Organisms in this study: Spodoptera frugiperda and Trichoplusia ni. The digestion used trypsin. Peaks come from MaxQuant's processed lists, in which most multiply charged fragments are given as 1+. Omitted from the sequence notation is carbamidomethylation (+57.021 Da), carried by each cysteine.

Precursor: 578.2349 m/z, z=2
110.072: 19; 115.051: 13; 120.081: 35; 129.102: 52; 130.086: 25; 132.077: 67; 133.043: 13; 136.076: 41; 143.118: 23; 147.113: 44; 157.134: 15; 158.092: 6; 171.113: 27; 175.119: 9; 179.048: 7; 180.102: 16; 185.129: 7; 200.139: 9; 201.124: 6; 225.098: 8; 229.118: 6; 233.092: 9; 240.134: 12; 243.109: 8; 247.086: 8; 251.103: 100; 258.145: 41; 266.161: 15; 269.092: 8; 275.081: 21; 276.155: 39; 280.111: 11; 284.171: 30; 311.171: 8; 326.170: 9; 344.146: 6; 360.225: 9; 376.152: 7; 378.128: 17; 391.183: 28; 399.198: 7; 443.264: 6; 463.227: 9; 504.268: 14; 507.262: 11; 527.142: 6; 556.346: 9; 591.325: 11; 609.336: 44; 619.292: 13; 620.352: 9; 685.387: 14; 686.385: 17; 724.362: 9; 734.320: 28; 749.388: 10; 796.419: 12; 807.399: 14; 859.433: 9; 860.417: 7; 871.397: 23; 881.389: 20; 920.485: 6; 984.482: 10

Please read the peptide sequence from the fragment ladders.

Precursor record: m/z 578.2349 | charge 2+ | neutral mass 1154.455 Da.

y-ion ladder, read starting at the C-terminus, from H2O plus a proton (19.018):
y1 147.113: +128.095 = K
y2 276.155: +129.042 = E
y3 391.183: +115.028 = D
y4 504.268: +113.085 = L/I
y5 619.292: +115.024 = D
y6 734.320: +115.028 = D
y7 881.389: +147.069 = F
Difference between MH+ and the last y ion: 274.07 = a gap, perhaps C(+57.02) + N

From these steps alone: (274.07 Da)FDDLDEK. L = Leu or Ile.

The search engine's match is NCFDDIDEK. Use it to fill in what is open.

274.07 = NC[Carbamidomethyl] (calculated 274.074)
Calculated mass 1154.455 Da; observed 1154.455 Da.

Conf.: firm, 99%
Marked peaks: 129.102 -> y1-H2O, 147.113 -> y1, 258.145 -> y2-H2O, 276.155 -> y2, 120.081 -> immonium F, 391.183 -> y3, 734.320 -> y6, 130.086 -> y1-NH3, 275.081 -> b2, 881.389 -> y7, 378.128 -> internal FDD, 504.268 -> y4, 133.043 -> immonium C(cam), 619.292 -> y5, 247.086 -> a2, 344.146 -> internal DDI